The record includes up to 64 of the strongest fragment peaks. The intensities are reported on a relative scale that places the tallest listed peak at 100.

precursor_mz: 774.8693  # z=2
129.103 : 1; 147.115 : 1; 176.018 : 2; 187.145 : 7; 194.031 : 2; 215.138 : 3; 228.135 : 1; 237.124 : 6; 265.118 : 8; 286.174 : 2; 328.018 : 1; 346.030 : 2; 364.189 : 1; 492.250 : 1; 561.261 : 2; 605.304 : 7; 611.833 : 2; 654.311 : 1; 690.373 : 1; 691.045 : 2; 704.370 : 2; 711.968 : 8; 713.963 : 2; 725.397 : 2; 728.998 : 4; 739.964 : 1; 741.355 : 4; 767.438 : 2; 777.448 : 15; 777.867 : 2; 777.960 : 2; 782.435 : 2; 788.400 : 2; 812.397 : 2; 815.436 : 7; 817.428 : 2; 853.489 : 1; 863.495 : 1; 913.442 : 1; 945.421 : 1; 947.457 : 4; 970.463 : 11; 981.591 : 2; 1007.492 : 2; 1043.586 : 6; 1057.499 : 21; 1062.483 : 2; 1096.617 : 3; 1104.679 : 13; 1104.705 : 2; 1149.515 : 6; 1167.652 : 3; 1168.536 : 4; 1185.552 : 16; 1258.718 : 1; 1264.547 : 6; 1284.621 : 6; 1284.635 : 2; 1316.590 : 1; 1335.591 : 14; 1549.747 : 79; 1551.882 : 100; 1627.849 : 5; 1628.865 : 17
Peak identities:
ion	m/z
y1	147.12
y6	741.36
y7	812.40
y8	913.44
y9	970.46
y10	1057.50
y11	1185.55
y12	1284.62
b2	265.12
b3	364.19
b4	492.25
y1-H2O	129.10
y11-NH3	1168.54
b5-H2O	561.26
a2	237.12
Top hit: TYVQSGTASWYGTK (firm, 99%)
Modifications: none
Elemental formula: C70H101N17O23
Calculated monoisotopic mass: 1547.7256 Da
Error: -1.0 ppm
Explained intensity: 19%
Cleavages seen: 8 of 13
Neutral mass: 1547.724 Da
Order taken from the database: T1-Y2, S9-T13

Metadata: The sample comes from Pseudomonas fluorescens. Conditions of this sample: material: cells; medium: BHI broth; time: 24 h growth; extract: whole-cell lysate, tryptic digest. Enzymatic digestion was performed using trypsin. Acquisition was done on TripleTOF 6600.